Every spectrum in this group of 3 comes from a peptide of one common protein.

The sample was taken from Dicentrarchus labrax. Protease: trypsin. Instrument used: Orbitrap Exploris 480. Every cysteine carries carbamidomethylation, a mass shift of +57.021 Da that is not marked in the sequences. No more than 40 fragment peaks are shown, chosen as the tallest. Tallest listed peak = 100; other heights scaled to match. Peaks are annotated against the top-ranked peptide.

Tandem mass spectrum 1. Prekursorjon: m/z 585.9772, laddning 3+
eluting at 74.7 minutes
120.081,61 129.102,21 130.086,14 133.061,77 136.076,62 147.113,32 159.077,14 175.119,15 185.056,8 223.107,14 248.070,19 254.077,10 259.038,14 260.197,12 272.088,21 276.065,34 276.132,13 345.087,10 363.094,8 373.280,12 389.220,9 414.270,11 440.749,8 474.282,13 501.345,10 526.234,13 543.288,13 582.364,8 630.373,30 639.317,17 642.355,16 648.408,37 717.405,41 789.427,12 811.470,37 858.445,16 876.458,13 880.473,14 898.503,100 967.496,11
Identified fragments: Imm-Y = 136.076, Imm-F = 120.081, y6 = 717.405, y5 = 630.373, b8-H2O = 858.445, b6 = 642.355, y1 = 175.119, y7 = 880.473, b8 = 876.458, b5 = 543.288, y3 = 474.282, b7 = 789.427, y8 = 967.496
Leading candidate: LTRGDVFSYSGVLWR (0.99)

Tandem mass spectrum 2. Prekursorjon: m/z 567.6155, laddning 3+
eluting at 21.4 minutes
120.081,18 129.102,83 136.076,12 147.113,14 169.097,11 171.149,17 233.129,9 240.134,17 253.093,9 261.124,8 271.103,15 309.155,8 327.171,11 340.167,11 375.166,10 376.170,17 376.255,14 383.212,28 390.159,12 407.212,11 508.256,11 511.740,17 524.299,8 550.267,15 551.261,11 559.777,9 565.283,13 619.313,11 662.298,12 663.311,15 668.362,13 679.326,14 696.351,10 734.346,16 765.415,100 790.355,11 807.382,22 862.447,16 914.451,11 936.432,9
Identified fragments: y6 = 765.415, y1-H2O = 129.102, y6^2 = 383.212, b7 = 807.382, Imm-F = 120.081, y3 = 376.255, y1 = 147.113, b6 = 679.326, y5 = 668.362, b5 = 565.283, b6-NH3 = 662.298, Imm-Y = 136.076, b3 = 407.212, b7-NH3 = 790.355, b4 = 508.256, b6^2 = 340.167, internal PYETK = 619.313, internal PY-CO = 233.129, y9-H2O^2 = 559.777, b8 = 936.432, internal PY = 261.124
Leading candidate: KMFTGNQEPYETKK (0.99)

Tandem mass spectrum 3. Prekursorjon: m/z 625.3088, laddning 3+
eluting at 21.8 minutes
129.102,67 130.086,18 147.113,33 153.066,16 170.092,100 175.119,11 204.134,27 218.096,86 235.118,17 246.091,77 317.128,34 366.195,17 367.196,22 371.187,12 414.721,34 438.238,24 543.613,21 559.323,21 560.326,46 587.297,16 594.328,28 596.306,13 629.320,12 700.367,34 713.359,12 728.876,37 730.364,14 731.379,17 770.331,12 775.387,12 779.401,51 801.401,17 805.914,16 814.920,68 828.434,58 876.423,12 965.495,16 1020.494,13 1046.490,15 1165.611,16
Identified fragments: a2 = 218.096, b2 = 246.091, y16^2 = 814.920, y1-H2O = 129.102, y8 = 828.434, y15^2 = 779.401, y14^2 = 728.876, y8^2 = 414.721, b3 = 317.128, y13^2 = 700.367, y1 = 147.113, y6 = 594.328, y2 = 204.134, y4 = 438.238, y3 = 367.196, y16^3 = 543.613, y1-NH3 = 130.086, y7 = 731.379, internal PH = 235.118, y7^2 = 366.195, y9 = 965.495, y11 = 1165.611, y17^3 = 587.297, y16-H2O^2 = 805.914, b10 = 1046.490
Leading candidate: NMATGPHSIHPHGVAYGK (0.99)

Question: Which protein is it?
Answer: ferroxidase (f5, A0A8C4P120).